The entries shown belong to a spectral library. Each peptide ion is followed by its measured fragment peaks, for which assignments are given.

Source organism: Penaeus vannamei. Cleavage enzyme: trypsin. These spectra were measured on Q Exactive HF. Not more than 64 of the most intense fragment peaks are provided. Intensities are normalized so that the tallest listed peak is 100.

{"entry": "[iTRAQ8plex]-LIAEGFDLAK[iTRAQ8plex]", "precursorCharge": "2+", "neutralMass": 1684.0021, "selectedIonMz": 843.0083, "masses": [101.072, 102.055, 110.072, 130.066, 133.061, 136.076, 139.086, 141.093, 143.101, 143.110, 145.100, 145.110, 147.110, 149.117, 156.077, 157.097, 158.081, 159.092, 159.104, 160.087, 161.111, 163.098, 163.111, 169.097, 175.119, 183.150, 188.111, 199.108, 201.182, 203.184, 205.190, 219.193, 221.194, 223.201, 227.102, 229.118, 253.079, 255.086, 304.228, 305.209, 323.218, 376.245, 390.299, 404.277, 418.294, 451.315, 503.386, 522.353, 531.378, 532.388, 548.374, 602.419, 604.356, 635.440, 731.463, 732.457, 788.481, 791.449, 954.560, 1050.575, 1154.630, 1163.657, 1267.724, 1380.814], "heights": [7, 7, 33, 8, 6, 38, 9, 17, 26, 12, 46, 10, 18, 9, 8, 10, 10, 32, 8, 12, 9, 8, 22, 9, 21, 8, 12, 6, 80, 24, 13, 61, 20, 11, 6, 6, 30, 13, 8, 39, 17, 13, 18, 6, 100, 59, 8, 14, 38, 7, 7, 17, 10, 15, 10, 6, 5, 6, 9, 16, 12, 7, 12, 18], "assignment": ["", "immonium E", "", "", "", "", "", "", "", "", "", "", "", "", "", "", "", "", "", "", "", "", "", "", "", "", "", "", "", "", "", "", "", "", "", "", "", "", "", "", "", "", "a1", "", "b1", "y1", "a2", "y2", "b2", "", "", "b3", "", "y3", "b4", "y4-H2O", "b5", "", "y6", "b7", "y8", "b8", "y9", ""]}
Probability correct: 0.99

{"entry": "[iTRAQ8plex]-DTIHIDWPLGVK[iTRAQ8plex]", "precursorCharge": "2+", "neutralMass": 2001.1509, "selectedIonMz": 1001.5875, "masses": [106.112, 108.118, 110.071, 139.086, 141.093, 147.110, 149.116, 157.097, 159.091, 167.081, 169.133, 175.118, 175.133, 185.094, 197.128, 203.183, 205.190, 221.194, 223.200, 232.140, 253.079, 284.160, 290.187, 305.206, 353.220, 369.139, 376.242, 381.213, 387.150, 403.271, 415.255, 420.232, 451.311, 458.229, 468.253, 486.216, 503.273, 521.285, 557.256, 581.329, 599.340, 604.353, 606.367, 607.398, 634.365, 656.322, 673.343, 717.439, 743.433, 771.423, 774.388, 775.390, 817.542, 856.403, 884.515, 999.534, 1003.631, 1132.577, 1133.577, 1185.607, 1231.659, 1232.654, 1302.678, 1303.679], "heights": [80, 33, 11, 13, 13, 12, 12, 9, 11, 7, 8, 10, 12, 14, 18, 21, 22, 12, 15, 8, 8, 9, 40, 11, 8, 11, 8, 27, 41, 8, 60, 25, 29, 9, 10, 15, 7, 15, 22, 9, 100, 15, 8, 12, 18, 8, 17, 8, 7, 21, 9, 10, 14, 10, 7, 22, 9, 18, 29, 7, 7, 11, 7, 15], "assignment": ["", "", "immonium H", "", "", "", "", "", "immonium W", "", "", "", "", "", "", "", "", "", "", "", "", "", "", "", "", "", "", "", "", "", "", "b1", "y1", "", "", "", "b2-H2O", "b2", "", "", "", "", "a3", "y3", "b3", "", "", "", "a4", "b4", "", "", "y5", "", "b5", "b6", "y6", "", "", "b7", "", "", "", ""]}
Probability correct: 0.99

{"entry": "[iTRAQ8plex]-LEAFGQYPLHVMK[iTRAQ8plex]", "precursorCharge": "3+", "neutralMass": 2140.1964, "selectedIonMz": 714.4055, "masses": [102.056, 110.072, 129.102, 136.076, 139.087, 141.093, 143.101, 145.100, 147.110, 149.117, 157.097, 158.081, 159.091, 159.104, 160.087, 163.111, 175.119, 183.150, 201.182, 203.184, 205.190, 209.140, 211.010, 219.193, 221.194, 223.201, 237.135, 253.080, 305.208, 323.219, 333.155, 376.245, 393.185, 395.192, 409.745, 418.294, 423.224, 433.263, 441.237, 451.314, 464.259, 466.274, 492.255, 494.262, 514.820, 522.354, 546.352, 547.340, 551.385, 582.358, 617.389, 618.377, 681.426, 730.897, 765.445, 806.467, 818.485, 822.470, 919.011, 950.525, 1028.624, 1113.591, 1323.741, 1324.716], "heights": [8, 55, 9, 46, 18, 19, 10, 16, 25, 24, 11, 7, 7, 8, 9, 11, 13, 6, 33, 29, 33, 8, 7, 33, 43, 49, 8, 18, 24, 7, 7, 6, 9, 8, 18, 26, 6, 8, 6, 100, 6, 6, 14, 9, 7, 6, 11, 14, 6, 33, 7, 18, 22, 6, 10, 8, 12, 8, 6, 25, 14, 18, 9, 7], "assignment": ["immonium E", "immonium H", "", "immonium Y", "", "", "", "", "", "", "", "", "", "", "", "", "", "", "", "", "", "int. HV-CO", "", "", "", "", "int. HV", "", "", "", "int. FGQ", "", "", "", "y4 2+", "b1", "", "", "", "y1", "", "", "", "", "y6 2+", "", "", "b2", "", "y2", "", "b3", "y3", "b10 2+", "b4", "", "y4", "b5", "", "b6", "y6", "b7", "b9", ""]}
Probability correct: 0.99